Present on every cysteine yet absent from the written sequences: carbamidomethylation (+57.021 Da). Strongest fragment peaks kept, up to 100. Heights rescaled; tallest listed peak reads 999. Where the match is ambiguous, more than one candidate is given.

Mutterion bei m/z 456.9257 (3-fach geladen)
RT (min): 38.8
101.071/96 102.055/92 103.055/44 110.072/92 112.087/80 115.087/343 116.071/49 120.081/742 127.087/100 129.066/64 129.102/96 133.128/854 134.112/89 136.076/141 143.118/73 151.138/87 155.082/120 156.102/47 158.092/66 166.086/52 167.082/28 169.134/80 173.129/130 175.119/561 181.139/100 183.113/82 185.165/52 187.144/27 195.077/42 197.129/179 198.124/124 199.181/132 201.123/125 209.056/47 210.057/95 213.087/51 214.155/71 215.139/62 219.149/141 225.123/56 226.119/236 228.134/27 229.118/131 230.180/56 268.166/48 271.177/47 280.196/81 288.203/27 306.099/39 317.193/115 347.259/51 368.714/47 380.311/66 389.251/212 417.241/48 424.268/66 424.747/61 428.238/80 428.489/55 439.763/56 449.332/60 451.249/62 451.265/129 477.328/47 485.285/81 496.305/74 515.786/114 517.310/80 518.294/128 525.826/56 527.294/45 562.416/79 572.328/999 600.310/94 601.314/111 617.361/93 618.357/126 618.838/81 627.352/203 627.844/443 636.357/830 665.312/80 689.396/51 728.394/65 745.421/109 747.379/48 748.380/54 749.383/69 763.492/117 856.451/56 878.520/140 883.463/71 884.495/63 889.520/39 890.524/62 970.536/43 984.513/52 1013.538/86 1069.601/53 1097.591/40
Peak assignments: 175.12 -> y1 | 288.20 -> y2 | 389.25 -> y3 | 518.29 -> y4 | 617.36 -> y5 | 745.42 -> y6 | 451.27 -> y7(2+) | 515.79 -> y8(2+) | 572.33 -> y9(2+) | 636.36 -> y10(2+) | 226.12 -> b2 | 158.09 -> y1-NH3 | 271.18 -> y2-NH3 | 728.39 -> y6-NH3 | 884.50 -> y7-NH3 | 1013.54 -> y8-NH3 | 627.35 -> y10-H2O(2+) | 627.84 -> y10-NH3(2+) | 198.12 -> a2 | 451.25 -> prec-NH3(3+) | 527.29 -> int. QLER | 101.07 -> Imm-Q | 102.06 -> Imm-E | 112.09 -> Imm-R-NH3
Best hit: PQLERQVETIR (0.99)
Modifications: none; Precursor mass error: +2.3 ppm; Bonds covered: 10 of 10

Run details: Sample origin: Homo sapiens. Experimental condition: material: T lymphocyte nuclei; extract: TiO2 phosphopeptide enrichment; silac mix: resting vs IL-2 stimulated 5 min. Fragmented using HCD.